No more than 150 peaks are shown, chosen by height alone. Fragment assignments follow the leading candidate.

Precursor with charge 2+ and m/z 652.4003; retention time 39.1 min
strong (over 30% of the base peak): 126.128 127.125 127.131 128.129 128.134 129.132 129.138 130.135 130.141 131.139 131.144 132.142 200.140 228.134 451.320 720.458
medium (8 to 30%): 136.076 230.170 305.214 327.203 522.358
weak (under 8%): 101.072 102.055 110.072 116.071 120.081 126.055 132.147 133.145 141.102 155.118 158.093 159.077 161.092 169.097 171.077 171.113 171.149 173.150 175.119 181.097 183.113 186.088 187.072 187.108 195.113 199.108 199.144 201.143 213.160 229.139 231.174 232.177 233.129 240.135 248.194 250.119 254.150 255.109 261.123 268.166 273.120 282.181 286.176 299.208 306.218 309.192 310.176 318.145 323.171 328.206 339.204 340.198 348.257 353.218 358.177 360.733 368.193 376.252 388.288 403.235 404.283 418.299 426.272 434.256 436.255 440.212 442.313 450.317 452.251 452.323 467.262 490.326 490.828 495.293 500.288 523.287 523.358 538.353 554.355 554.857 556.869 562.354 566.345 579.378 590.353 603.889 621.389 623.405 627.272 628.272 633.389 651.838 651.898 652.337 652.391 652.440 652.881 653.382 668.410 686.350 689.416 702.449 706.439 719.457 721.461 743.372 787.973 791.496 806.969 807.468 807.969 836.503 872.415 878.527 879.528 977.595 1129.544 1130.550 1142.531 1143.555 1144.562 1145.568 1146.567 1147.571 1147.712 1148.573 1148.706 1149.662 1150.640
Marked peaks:
126.13,reporter ion
127.13,reporter ion
127.13,reporter ion
128.13,reporter ion
128.13,reporter ion
129.13,reporter ion
129.14,reporter ion
130.14,reporter ion
130.14,reporter ion
131.14,reporter ion
131.14,reporter ion
132.14,reporter ion
132.15,reporter ion
133.15,reporter ion
141.10,int(AP-CO)
159.08,int(SA)
169.10,int(AP)
171.11,int(PT-CO)
171.15,int(VV-CO)
181.10,int(PT-H2O)
187.11,int(VS)
199.11,int(PT)
199.14,int(VV)
200.14,a2
201.14,a2 M+1
213.16,int(IV)
228.13,b2
229.14,b2 M+1
268.17,int(VVS-H2O)
286.18,int(VVS)
299.21,a3
305.21,tag ion
306.22,tag ion M+1
309.19,b3-H2O
310.18,b3-NH3
327.20,b3
328.21,b3 M+1
426.27,b4
451.32,y1
452.32,y1 M+1
495.29,b5-H2O
522.36,y2
523.36,y2 M+1
623.41,y3
702.45,y4-H2O
720.46,y4
721.46,y4 M+1
791.50,y5
878.53,y6
879.53,y6 M+1
977.60,y7
Interpretation: NIVVSAPTAK(+304.21) (confidence 0.99)
Modifications: a TMTpro tag on K10; Calculated monoisotopic mass: 1302.7832 Da; Precursor error: +2.2 ppm; Share of listed intensity explained: 82%; Backbone bonds with an ion: 8 of 9; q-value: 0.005; Measured neutral mass: 1302.786 Da

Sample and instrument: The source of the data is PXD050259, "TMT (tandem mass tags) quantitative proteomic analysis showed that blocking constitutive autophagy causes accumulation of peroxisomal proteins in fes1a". Origin (species): Arabidopsis thaliana. Sample details: material: seedlings; medium: MS solid medium. Peptides were generated by digestion with trypsin. Fragmentation was carried out by HCD, with Q Exactive HF as the instrument.